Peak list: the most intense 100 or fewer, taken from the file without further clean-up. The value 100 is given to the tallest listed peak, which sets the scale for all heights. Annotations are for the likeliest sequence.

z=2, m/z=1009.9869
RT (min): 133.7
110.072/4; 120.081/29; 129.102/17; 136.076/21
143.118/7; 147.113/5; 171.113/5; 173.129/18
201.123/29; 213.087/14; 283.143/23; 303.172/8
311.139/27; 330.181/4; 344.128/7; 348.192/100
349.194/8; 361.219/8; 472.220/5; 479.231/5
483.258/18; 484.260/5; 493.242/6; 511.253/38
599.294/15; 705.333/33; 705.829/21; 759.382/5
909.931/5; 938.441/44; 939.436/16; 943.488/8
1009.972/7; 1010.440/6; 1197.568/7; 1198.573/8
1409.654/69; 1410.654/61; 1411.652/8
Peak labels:
mz,ion
361.219,y(3)+ +VSR
938.441,y(8)+
1197.568,y(10)+ +MK
599.294,y(10)++
1409.654,y(12)+ +PD
705.333,y(12)++
909.931,y(15)++ +FYV
201.123,b(2)+ +SI
348.192,b(3)+ +F
511.253,b(4)+ +Y
330.181,b(3)-H2O+
493.242,b(4)-H2O+
173.129,a(2)+
483.258,a(4)+
213.087,PD internal
283.143,FY-CO internal
311.139,FY internal
344.128,PDM internal
472.220,PDMK internal
120.081,immonium F
136.076,immonium Y
349.194,b(3)+ M+1
484.260,a(4)+ M+1
705.829,y(12)++ M+1
939.436,y(8)+ M+1
1198.573,y(10)+ M+1
1410.654,y(12)+ M+1
1411.652,y(12)+ M+2
Best hit: SIFYVPDMKPSMFDVSR
Confidence: fairly high
Mods: none
Chemical formula: C92H139N21O26S2
Monoisotopic mass: 2017.9642 Da
Precursor error: -2.4 ppm
Bond coverage: 7 of 16
Protein's organism: Homo sapiens
Observed mass: 2017.959 Da
Residues whose order the peaks leave open: S1-I2, P6-D7, M8-K9, P10-D14, V15-R17

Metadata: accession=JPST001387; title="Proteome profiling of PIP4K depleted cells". The sample was taken from Homo sapiens. Sample conditions: strain: U2OS; material: cells. Proteins were proteolysed with trypsin. Recorded on Q Exactive.